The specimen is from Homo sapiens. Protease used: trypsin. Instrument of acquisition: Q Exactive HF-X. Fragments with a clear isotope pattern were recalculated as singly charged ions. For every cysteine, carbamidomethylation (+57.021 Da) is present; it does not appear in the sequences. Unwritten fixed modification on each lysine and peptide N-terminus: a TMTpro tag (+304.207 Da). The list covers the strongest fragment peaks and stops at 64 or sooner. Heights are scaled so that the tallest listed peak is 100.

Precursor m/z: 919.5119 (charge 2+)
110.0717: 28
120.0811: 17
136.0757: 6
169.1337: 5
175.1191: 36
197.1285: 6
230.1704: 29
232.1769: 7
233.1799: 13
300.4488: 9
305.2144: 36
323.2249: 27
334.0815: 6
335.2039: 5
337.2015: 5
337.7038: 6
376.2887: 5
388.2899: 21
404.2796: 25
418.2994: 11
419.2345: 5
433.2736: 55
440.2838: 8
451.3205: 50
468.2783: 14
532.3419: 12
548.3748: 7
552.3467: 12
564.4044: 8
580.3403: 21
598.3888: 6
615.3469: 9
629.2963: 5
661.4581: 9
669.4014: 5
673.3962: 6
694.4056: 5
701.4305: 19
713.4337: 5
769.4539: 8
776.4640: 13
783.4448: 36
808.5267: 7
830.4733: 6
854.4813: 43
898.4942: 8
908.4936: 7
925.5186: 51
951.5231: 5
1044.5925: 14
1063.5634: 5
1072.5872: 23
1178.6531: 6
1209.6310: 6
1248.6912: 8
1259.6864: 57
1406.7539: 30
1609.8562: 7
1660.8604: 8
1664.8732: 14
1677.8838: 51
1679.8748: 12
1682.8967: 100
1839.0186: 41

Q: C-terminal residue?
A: Arginine, symbol R.

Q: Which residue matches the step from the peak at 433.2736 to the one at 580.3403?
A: The gap equals 147.0667 and corresponds to phenylalanine (F), which has a residue mass of 147.0684.

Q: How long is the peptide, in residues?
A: 13 residues.

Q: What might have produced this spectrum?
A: QFPVMTEAITQIR
Assignment confidence: confident

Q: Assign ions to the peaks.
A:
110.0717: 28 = ?
120.0811: 17 = imm. F
136.0757: 6 = ?
169.1337: 5 = ?
175.1191: 36 = y_1+
197.1285: 6 = ?
230.1704: 29 = ?
232.1769: 7 = ?
233.1799: 13 = ?
300.4488: 9 = ?
305.2144: 36 = intact tag
323.2249: 27 = ?
334.0815: 6 = ?
335.2039: 5 = ?
337.2015: 5 = ?
337.7038: 6 = ?
376.2887: 5 = ?
388.2899: 21 = ?
404.2796: 25 = ?
418.2994: 11 = ?
419.2345: 5 = ?
433.2736: 55 = b_1+
440.2838: 8 = ?
451.3205: 50 = ?
468.2783: 14 = ?
532.3419: 12 = ?
548.3748: 7 = ?
552.3467: 12 = a_2+
564.4044: 8 = ?
580.3403: 21 = b_2+
598.3888: 6 = ?
615.3469: 9 = ?
629.2963: 5 = ?
661.4581: 9 = ?
669.4014: 5 = ?
673.3962: 6 = ?
694.4056: 5 = ?
701.4305: 19 = y_6+
713.4337: 5 = ?
769.4539: 8 = ?
776.4640: 13 = b_4+
783.4448: 36 = ?
808.5267: 7 = ?
830.4733: 6 = y_7+
854.4813: 43 = ?
898.4942: 8 = ?
908.4936: 7 = ?
925.5186: 51 = ?
951.5231: 5 = ?
1044.5925: 14 = ?
1063.5634: 5 = ?
1072.5872: 23 = ?
1178.6531: 6 = ?
1209.6310: 6 = ?
1248.6912: 8 = ?
1259.6864: 57 = ?
1406.7539: 30 = ?
1609.8562: 7 = ?
1660.8604: 8 = ?
1664.8732: 14 = ?
1677.8838: 51 = ?
1679.8748: 12 = ?
1682.8967: 100 = ?
1839.0186: 41 = ?